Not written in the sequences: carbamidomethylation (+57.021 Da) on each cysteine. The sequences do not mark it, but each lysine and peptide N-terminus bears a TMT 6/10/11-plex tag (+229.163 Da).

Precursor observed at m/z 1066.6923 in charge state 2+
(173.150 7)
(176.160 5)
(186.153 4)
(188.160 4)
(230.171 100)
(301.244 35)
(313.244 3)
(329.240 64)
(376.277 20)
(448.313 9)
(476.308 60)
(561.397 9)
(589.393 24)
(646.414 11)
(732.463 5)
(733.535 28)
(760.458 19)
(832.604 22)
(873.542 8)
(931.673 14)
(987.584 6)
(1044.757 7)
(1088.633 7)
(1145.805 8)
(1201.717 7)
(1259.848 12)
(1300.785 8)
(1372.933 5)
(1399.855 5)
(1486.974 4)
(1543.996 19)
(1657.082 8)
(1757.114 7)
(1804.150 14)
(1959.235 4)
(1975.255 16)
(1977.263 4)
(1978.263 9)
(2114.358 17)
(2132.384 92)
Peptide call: VFIGNLNTLVVKK
Certainty: 99%
Mods: only the fixed ones; Chemical formula: C92[13C]12H177N20[15N]3O23; Monoisotopic mass: 2131.3701 Da; Error: -0.0 ppm; Cleavages seen: 12 of 12; Precursor neutral mass: 2131.370 Da; Stretches of unproven order: none
Fragment assignments: 230.17 = intact tag, 301.24 = a1, 329.24 = b1, 376.28 = y1, 448.31 = a2, 476.31 = b2, 561.40 = a3, 589.39 = b3, 646.41 = b4, 732.46 = a5, 733.54 = y2, 760.46 = b5, 832.60 = y3, 873.54 = b6, 931.67 = y4, 987.58 = b7, 1044.76 = y5, 1088.63 = b8, 1145.81 = y6, 1201.72 = b9, 1259.85 = y7, 1300.79 = b10, 1372.93 = y8, 1399.86 = b11, 1486.97 = y9, 1544.00 = y10, 1657.08 = y11, 1757.11 = b12, 1804.15 = y12, 2132.38 = precursor

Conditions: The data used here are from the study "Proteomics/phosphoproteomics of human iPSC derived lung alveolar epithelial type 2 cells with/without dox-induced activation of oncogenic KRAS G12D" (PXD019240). The biological source of the sample is Homo sapiens. The proteins had been digested by trypsin. The data come from Q Exactive HF-X. Note that fragments of known charge are reported as if singly charged.